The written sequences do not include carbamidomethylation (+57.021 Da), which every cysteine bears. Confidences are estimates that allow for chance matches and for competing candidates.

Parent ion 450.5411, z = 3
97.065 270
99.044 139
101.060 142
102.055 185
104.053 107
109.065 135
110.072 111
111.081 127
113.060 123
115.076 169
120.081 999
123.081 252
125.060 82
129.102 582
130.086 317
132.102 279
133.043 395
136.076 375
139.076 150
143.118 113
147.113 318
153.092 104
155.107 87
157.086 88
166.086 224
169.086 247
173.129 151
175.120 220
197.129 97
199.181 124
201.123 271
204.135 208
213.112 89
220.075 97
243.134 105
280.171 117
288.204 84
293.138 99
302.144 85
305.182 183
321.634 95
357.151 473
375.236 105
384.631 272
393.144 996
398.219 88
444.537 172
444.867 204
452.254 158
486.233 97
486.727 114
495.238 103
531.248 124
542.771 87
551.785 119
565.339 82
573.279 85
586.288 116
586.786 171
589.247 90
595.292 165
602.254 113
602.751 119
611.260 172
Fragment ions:
120.081: F immonium
129.102: y1-H2O
130.086: y1-NH3
133.043: a1
147.113: y1
153.092: y3 2+
204.135: y2
220.075: a2
305.182: y3
444.537: p-H2O 3+
444.867: p-NH3 3+
452.254: y4
486.233: y9-H2O 2+
486.727: y9-NH3 2+
495.238: y9 2+
542.771: y10-H2O 2+
551.785: y10 2+
565.339: y5
586.288: y11-H2O 2+
586.786: y11-NH3 2+
595.292: y11 2+
Match: CSITAVDIFTGK with a calcium ion in place of two protons (+37.947 Da); the site is not settled (prob. 0.90)
Protein: Eukaryotic translation initiation factor 5A (GL50803_0014614, A8BZ89)

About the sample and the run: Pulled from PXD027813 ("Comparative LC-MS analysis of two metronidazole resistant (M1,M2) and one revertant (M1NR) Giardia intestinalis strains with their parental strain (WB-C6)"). The sample was taken from Giardia lamblia ATCC 50803. The sample: material: trophozoite cells; medium: TYI-S-33; strain: WB-C6; genotype: parental, metronidazole sensitive. Proteins were subjected to digestion with trypsin. Which instrument and fragmentation? Q Exactive Plus and HCD.